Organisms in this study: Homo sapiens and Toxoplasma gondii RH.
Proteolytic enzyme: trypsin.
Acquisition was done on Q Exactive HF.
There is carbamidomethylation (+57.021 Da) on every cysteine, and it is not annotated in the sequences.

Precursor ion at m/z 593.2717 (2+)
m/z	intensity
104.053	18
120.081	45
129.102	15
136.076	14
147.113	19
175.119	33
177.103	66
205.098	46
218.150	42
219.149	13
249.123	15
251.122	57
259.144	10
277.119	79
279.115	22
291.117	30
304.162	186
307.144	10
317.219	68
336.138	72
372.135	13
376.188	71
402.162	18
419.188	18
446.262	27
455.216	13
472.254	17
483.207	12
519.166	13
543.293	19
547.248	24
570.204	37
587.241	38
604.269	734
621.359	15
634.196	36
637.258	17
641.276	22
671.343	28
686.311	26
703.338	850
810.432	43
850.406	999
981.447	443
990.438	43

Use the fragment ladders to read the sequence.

Precursor (2+) at m/z 593.2717: neutral mass 1184.529 Da.

y series, read from the C-terminus, beginning at water plus a proton (19.018):
y1 175.119: +156.101 = R
y2 304.162: +129.043 = E
y3 419.188: +115.026 = D
y4 547.248: +128.060 = Q
y5 604.269: +57.021 = G
y6 703.338: +99.069 = V
y7 850.406: +147.068 = F
y8 981.447: +131.041 = M
From the last y ion to the whole peptide (MH+): 204.09 = perhaps F + G (order unknown)

Beginning at a proton (1.007), read the b ions from the N-terminus:
b2 205.098: +204.091 = perhaps F + G (order unknown)
b3 336.138: +131.040 = M
b4 483.207: +147.069 = F

Partial sequence: <204.091>MFVGQDER.

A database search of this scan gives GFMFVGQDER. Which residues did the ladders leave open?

GF accounts for the 204.091 gap (calc. 204.090).
Peptide mass: 1184.528 Da (calculated).

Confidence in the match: 0.99
Identified fragments:
104.053: imm. M
120.081: imm. F
175.119: y1
177.103: a2
205.098: b2
251.122: FM-CO internal
279.115: FM internal
304.162: y2
336.138: b3
402.162: y3-NH3
419.188: y3
483.207: b4
547.248: y4
587.241: y5-NH3
604.269: y5
686.311: y6-NH3
703.338: y6
850.406: y7
981.447: y8